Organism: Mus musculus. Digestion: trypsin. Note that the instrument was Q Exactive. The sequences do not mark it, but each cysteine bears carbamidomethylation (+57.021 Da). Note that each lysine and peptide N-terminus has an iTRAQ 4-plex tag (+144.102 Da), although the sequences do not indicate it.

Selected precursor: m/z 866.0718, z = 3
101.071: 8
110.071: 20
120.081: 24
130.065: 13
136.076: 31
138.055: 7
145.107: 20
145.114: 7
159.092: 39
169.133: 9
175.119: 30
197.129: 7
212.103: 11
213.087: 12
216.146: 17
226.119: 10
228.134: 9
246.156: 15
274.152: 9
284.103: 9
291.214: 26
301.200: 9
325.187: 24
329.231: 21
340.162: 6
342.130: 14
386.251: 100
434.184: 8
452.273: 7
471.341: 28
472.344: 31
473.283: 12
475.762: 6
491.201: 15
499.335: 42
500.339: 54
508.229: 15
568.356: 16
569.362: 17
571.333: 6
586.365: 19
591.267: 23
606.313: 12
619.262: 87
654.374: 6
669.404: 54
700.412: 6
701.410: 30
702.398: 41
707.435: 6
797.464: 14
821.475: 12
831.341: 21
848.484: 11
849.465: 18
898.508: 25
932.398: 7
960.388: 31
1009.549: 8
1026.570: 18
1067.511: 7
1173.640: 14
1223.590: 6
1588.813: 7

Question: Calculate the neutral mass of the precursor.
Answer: A neutral mass of 2595.194 Da follows from (m/z − 1.00728) × 3.

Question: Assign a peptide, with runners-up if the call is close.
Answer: ECGQPDEWNYFQTQPVQVAR (confidence 0.99)

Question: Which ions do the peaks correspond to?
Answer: 619.262 b4 | 669.404 y6 | 159.092 W immonium | 960.388 b7 | 136.076 Y immonium | 175.119 y1 | 898.508 y8 | 120.081 F immonium | 325.187 int. QPV | 591.267 a4 | 831.341 b6 | 1026.570 y9 | 246.156 y2 | 491.201 b3 | 342.130 int. PDE | 797.464 y7 | 1173.640 y10 | 473.283 y4 | 274.152 b1 | 101.071 Q immonium | 434.184 b2 | 1009.549 y9-NH3